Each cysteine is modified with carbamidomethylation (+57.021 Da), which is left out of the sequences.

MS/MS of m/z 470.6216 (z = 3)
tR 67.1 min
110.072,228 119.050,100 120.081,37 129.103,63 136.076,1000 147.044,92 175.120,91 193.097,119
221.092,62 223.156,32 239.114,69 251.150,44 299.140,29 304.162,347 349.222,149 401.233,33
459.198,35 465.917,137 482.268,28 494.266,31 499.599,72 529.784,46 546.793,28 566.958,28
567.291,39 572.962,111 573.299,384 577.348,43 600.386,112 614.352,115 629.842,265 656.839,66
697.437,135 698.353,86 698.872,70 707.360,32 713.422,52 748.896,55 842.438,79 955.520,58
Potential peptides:
1. GSLKIDVPSLRPK: 90%
Modifications: none
Monoisotopic mass: 1408.8402 Da
Share of listed intensity explained: 14%
Backbone bonds with an ion: 3 of 12
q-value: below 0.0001
Protein: Protein-glutamine gamma-glutamyltransferase E (Tgm3, Q08189)
Species: Mus musculus
Observed mass: 1408.843 Da
Labelled peaks: 600.39 y5; 697.44 y6; 349.22 y6(2+); 614.35 b6; 713.42 b7; 129.10 y1-18

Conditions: The sample analysed here came from Mus musculus. Experimental condition: genotype: wild type; health: healthy. Digested with trypsin. The fragmentation method was HCD, and the measurements were made on Q Exactive HF-X.